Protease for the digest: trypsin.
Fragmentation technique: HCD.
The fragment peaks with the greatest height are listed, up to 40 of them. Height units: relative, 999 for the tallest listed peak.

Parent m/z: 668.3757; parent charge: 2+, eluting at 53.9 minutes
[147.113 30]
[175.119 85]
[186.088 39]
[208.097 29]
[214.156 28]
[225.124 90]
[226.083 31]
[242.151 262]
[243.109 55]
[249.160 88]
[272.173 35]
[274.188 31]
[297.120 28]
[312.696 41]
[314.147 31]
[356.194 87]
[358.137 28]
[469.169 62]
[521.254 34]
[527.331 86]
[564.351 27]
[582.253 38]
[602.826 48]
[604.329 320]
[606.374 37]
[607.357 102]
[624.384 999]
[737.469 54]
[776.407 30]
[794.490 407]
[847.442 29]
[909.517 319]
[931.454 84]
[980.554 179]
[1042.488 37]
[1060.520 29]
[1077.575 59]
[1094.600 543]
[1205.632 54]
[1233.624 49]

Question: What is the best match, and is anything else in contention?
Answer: IQNADGLPPGVVR, 99%

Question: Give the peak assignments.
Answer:
ion	m/z
y1	175.119
internal NA	186.088
a2	214.156
b2-NH3	225.124
b2	242.151
internal QN	243.109
y2	274.188
y6²⁺	312.696
internal QNA	314.147
b3	356.194
internal NADG	358.137
y5	527.331
b6-NH3	582.253
y12-H2O²⁺	602.826
y6-NH3	607.357
y6	624.384
y7	737.469
y8	794.490
y9	909.517
y10	980.554
y11-NH3	1077.575
y11	1094.600
y12-NH3	1205.632

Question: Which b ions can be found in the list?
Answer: b2 and b3.

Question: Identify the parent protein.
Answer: La ribonucleoprotein 6, translational regulator a (larp6a, Q6PHD4), residues 447 to 459.

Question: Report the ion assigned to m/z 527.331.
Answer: m/z 527.331 corresponds to y5, i.e. the last 5 residues (PGVVR), charge 1+.

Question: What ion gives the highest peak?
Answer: The ion at m/z 624.384 is y6, corresponding to the last 6 residues (PPGVVR), charge 1+.